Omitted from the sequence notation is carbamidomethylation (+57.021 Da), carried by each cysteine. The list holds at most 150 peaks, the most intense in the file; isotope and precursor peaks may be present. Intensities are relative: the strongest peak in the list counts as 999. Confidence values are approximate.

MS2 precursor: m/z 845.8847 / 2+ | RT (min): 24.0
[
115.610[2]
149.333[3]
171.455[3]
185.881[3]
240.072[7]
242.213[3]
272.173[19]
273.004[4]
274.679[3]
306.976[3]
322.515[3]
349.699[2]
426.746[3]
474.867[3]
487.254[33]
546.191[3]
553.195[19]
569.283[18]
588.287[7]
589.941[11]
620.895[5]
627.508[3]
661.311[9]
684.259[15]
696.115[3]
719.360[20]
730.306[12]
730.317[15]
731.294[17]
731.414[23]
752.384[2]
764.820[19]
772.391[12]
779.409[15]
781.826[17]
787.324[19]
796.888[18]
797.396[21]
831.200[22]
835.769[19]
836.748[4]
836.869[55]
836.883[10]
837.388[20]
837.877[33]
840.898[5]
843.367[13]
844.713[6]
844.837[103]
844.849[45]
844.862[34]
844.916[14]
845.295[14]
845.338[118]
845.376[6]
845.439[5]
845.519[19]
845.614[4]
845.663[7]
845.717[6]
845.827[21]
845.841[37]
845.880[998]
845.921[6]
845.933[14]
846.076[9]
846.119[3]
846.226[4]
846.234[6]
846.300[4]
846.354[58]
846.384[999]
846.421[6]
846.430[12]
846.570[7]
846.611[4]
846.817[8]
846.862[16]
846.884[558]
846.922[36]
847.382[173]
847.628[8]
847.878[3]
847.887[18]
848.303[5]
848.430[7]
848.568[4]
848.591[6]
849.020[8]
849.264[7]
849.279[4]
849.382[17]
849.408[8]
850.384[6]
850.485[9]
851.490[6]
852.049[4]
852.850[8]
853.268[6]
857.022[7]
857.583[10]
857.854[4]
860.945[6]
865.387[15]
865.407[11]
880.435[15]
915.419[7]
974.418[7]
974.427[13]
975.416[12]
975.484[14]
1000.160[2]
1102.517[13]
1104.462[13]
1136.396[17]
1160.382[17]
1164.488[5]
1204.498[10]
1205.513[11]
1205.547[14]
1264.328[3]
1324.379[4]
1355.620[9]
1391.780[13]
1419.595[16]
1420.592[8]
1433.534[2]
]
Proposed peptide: KQTETEMLY[Phospho]GSAPR
Estimated confidence: high
Other candidates: none in contention
Modified residues: phosphorylation on Y9
Chemical formula: C68H112N19O27PS
Calculated monoisotopic mass: 1689.7433 Da
Error: +6.8 ppm
Explained intensity: 28%
Backbone bonds with an ion: 7 of 13
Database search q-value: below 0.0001
Protein's organism: Homo sapiens
Precursor neutral mass: 1689.755 Da
Residues the ladder does not order: Q2-E4, T5-E6, G10-A12, P13-R14
Explained peaks: 845.880: parent 2+, 836.869: parent-H2O 2+, 487.254: b4, 797.396: parent-H3PO4 2+ M+1, 272.173: y2, 796.888: parent-H3PO4 2+, 781.826: y13 2+, 1419.595: b12, 843.367: y7, 730.306: y6, 1204.498: b9, 1420.592: b12 M+1, 974.418: y8

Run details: The analysed material came from Homo sapiens. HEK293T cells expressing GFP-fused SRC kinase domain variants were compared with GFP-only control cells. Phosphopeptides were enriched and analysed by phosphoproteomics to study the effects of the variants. Recorded for this sample: strain: HEK293T; material: cell lysate; extract: TiO2 phosphopeptide enrichment. Proteolytic enzyme: trypsin.